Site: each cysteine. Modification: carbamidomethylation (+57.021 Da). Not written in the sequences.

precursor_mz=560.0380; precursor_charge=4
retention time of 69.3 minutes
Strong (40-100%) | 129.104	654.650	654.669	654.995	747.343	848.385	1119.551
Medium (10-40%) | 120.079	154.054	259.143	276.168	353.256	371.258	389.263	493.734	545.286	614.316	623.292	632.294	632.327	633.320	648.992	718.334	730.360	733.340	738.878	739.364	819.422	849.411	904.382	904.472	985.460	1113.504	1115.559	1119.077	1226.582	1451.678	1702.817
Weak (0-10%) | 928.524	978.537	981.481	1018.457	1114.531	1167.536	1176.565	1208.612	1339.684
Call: FKPGSPFHIIGAHTDSPCLR
Assignment confidence: near certain
Alternative assignments: n/a
Mods: only the fixed ones; Elemental formula: C101H153N29O27S; Monoisotopic mass: 2236.1211 Da; Mass error: +0.8 ppm; Bonds covered: 11 of 19; Observed mass: 2236.123 Da
Interpreted peaks: y7 (848.39), y18 3+ (654.67), y6 (747.34), y5 (632.33), b2 (276.17), y4 (545.29), int. PGSPFH (623.29), y10 (1113.50), y11 (1226.58), y5-H2O (614.32), b5 2+ (259.14), y13 2+ (738.88), imm(F) (120.08), y13-NH3 2+ (730.36), y8 (985.46), y15-H2O (1702.82), y18 2+ (981.48), y12 (1339.68)

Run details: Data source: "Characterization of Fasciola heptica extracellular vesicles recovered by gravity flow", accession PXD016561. Source species: Fasciola hepatica. Sample conditions: material: extracellular vesicles from excretory-secretory products; time: adult stage, 5 h culture; extract: gravity flow dialysis isolation. Protein digestion was performed with trypsin.